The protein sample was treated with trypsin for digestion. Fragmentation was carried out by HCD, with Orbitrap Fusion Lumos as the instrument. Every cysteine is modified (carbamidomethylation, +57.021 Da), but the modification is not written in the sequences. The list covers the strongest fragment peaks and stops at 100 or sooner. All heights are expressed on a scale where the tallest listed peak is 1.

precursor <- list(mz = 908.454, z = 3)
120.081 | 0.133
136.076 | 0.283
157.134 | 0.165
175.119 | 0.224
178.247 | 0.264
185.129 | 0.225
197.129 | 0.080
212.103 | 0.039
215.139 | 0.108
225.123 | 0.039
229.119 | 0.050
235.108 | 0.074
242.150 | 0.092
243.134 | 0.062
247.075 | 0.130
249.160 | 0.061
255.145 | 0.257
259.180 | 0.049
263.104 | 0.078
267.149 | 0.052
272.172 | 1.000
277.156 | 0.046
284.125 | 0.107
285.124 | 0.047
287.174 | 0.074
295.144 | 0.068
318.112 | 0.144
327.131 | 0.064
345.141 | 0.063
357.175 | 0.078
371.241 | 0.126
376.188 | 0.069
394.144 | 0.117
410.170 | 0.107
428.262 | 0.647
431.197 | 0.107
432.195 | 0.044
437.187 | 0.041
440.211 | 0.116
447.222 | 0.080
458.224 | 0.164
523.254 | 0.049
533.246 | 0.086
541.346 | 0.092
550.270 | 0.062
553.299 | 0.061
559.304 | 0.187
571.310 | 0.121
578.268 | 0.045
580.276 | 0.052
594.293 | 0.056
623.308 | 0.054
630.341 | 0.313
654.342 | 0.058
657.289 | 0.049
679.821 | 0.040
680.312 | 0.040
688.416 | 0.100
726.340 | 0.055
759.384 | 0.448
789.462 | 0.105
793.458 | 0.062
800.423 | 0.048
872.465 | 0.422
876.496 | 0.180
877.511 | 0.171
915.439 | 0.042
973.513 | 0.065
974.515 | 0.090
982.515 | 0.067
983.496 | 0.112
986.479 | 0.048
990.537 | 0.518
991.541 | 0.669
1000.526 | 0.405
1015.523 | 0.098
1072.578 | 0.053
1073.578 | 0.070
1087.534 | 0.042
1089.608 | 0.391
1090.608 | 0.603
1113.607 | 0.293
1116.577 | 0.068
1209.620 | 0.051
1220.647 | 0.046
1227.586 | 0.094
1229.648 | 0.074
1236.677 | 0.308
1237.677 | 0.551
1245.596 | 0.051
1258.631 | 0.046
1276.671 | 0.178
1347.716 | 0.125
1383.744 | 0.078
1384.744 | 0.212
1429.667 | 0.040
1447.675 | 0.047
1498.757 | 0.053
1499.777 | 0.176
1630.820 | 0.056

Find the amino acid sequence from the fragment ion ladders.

A neutral mass of 2722.340 Da follows from the precursor at m/z 908.454 with charge 3+.

In the y series, reading runs from the C-terminus and begins at water plus a proton (19.018):
y1 175.119: +156.101 = R
y2 272.172: +97.053 = P
y3 371.241: +99.069 = V
y4 428.262: +57.021 = G
y5 559.304: +131.042 = M
y6 630.341: +71.037 = A
y7 759.384: +129.043 = E
y8 872.465: +113.081 = L/I
y9 1000.526: +128.061 = Q
y10 1113.607: +113.081 = L/I
y11 1276.671: +163.064 = Y
y12 1347.716: +71.045 = A
Final y -> MH+: 1375.63 = residues left unassigned

b ions, from the N-terminus, starting at a proton (1.007):
b2 229.119: +228.112 = a gap that fits D + L/I, or E + V, or M + P (order open)
b3 357.175: +128.056 = Q
b4 458.224: +101.049 = T
b5 571.310: +113.086 = L/I
b7 800.423: +229.113 = a gap that fits Q + T (order open)
b8 915.439: +115.016 = D
b9 986.479: +71.040 = A
b10 1087.534: +101.055 = T
b12 1245.596: +158.062 = a gap that fits A + S, or G + T (order open)
b14 1447.675: +202.079 = a gap that fits A + M, or T + T (order open)

Joining the ladders at b 1245.596 and y 1347.716: 131.04 = M

These singly charged ions give only part of the sequence: (228.112 Da)QTL(229.113 Da)DAT(158.062 Da)MAYLQLEAMGVPR. Each L may be isoleucine.

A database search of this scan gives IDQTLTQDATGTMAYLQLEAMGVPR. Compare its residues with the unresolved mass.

228.112 Da is ID, whose residues add up to 228.111.
229.113 Da is TQ, whose residues add up to 229.106.
158.062 Da is GT, whose residues add up to 158.069.
Whole peptide: calculated 2722.331 Da, measured 2722.340.

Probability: 99%
Fragment annotation: y1 (175.119), y2 (272.172), y3 (371.241), y4 (428.262), y5 (559.304), y6 (630.341), y7 (759.384), y8 (872.465), y9 (1000.526), y10 (1113.607), y11 (1276.671), y12 (1347.716), b2 (229.119), b3 (357.175), b4 (458.224), b5 (571.310), b7 (800.423), b8 (915.439), b9 (986.479), b10 (1087.534), b12 (1245.596), b14 (1447.675), y2-17 (255.145), y9-18 (982.515), y9-17 (983.496), b4-18 (440.211), b5-18 (553.299), b6-18 (654.342), b12-18 (1227.586), b14-18 (1429.667), VP internal (197.129), TL internal (215.139), LE-18 internal (225.123), AY internal (235.108), LQ internal (242.150), LE internal (243.134), YL-28 internal (249.160), YL internal (277.156), DQT-18 internal (327.131), DQT internal (345.141), immonium Y (136.076)